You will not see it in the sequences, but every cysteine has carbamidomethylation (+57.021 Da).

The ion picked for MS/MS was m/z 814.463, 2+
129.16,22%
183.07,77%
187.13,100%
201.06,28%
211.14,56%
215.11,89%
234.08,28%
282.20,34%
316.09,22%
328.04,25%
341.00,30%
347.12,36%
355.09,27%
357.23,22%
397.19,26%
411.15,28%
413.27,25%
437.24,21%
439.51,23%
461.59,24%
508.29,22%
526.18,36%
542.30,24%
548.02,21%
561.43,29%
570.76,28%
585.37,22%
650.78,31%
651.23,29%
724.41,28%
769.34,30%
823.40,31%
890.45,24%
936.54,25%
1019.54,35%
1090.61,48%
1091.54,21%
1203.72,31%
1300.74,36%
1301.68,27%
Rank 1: DVLPLAEDITTILSK
Assignment confidence: almost certain
Modified residues: none
Formula: C73H126N16O25
Calculated mass: 1626.9080 Da
Explained intensity: 44%
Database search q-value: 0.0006
Observed mass: 1626.911 Da
Cleavage: one end was not made by the enzyme
Residues the ladder does not order: D1-V2, D8-T10, T11-I12, S14-K15
Assignments:
234.08	y2
347.12	y3
561.43	y5
890.45	y8
1019.54	y9
1090.61	y10
1203.72	y11
1300.74	y12
650.78	y12^2
215.11	b2
129.16	y1-18
187.13	a2
397.19	a4
1091.54	y10 M+1
1301.68	y12 M+1

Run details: Enzyme: trypsin. Ions fragmented via HCD. Fragment masses are of low resolution, good to about 0.5 m/z.